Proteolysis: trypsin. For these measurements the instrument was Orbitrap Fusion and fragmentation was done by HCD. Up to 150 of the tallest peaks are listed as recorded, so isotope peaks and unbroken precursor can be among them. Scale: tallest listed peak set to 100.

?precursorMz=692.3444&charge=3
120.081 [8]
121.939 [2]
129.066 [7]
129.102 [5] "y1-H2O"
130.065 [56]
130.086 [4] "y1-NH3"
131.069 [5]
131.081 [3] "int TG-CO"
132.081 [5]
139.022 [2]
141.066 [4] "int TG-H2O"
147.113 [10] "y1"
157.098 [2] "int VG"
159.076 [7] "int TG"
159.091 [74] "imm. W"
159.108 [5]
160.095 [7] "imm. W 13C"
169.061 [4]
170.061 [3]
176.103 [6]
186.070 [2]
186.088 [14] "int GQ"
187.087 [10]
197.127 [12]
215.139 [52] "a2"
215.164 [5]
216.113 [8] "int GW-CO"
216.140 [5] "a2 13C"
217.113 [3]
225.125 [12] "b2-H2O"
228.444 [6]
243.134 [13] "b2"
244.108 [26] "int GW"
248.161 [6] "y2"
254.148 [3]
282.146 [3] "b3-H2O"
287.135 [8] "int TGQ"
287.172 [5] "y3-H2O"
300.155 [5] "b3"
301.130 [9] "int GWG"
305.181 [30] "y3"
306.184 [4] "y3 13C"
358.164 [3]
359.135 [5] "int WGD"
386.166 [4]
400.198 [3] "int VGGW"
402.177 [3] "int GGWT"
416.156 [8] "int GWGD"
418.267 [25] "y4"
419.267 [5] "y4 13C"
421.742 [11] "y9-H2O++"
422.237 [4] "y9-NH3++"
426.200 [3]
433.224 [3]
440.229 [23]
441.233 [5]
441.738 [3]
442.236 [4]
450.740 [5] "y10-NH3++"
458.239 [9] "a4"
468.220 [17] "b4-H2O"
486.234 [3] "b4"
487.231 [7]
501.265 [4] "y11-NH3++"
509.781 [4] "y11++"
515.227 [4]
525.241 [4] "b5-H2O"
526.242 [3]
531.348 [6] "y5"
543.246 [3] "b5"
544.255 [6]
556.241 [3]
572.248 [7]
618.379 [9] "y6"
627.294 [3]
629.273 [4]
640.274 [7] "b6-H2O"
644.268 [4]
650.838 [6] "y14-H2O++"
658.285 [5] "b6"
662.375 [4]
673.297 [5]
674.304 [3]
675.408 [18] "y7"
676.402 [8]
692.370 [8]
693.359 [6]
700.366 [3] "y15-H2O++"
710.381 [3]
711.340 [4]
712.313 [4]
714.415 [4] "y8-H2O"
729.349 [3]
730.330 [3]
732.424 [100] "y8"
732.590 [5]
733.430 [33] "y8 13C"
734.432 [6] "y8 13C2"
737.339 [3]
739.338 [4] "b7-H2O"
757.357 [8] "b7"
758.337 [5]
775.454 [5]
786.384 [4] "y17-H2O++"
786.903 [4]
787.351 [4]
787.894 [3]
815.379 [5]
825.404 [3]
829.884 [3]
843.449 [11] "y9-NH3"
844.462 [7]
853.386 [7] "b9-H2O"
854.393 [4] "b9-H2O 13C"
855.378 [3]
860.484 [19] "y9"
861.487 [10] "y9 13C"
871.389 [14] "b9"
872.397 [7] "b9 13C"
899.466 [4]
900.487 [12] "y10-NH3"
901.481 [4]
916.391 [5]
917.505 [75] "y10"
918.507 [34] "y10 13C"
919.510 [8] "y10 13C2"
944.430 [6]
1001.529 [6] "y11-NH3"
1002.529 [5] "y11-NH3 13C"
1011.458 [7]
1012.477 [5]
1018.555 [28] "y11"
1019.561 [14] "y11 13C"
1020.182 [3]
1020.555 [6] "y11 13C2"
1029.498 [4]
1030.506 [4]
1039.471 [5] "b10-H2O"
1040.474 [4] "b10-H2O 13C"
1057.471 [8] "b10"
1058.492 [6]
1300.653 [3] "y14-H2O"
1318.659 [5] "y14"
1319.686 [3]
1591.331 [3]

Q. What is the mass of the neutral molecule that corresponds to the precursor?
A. 2074.011 Da [(m/z − 1.00728) × 3].

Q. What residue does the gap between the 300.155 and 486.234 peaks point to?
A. The spacing of 186.079 matches tryptophan (W), whose residue mass is 186.079.

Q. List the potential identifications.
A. EIGWGDVGGWTGQGGSILGTK [99%]

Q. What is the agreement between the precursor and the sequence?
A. The computed m/z is 692.3446; the error is therefore -0.3 ppm.

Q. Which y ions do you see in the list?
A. y1, y2, y3, y4, y5, y6, y7, y8, y9, y10, y11 and y14.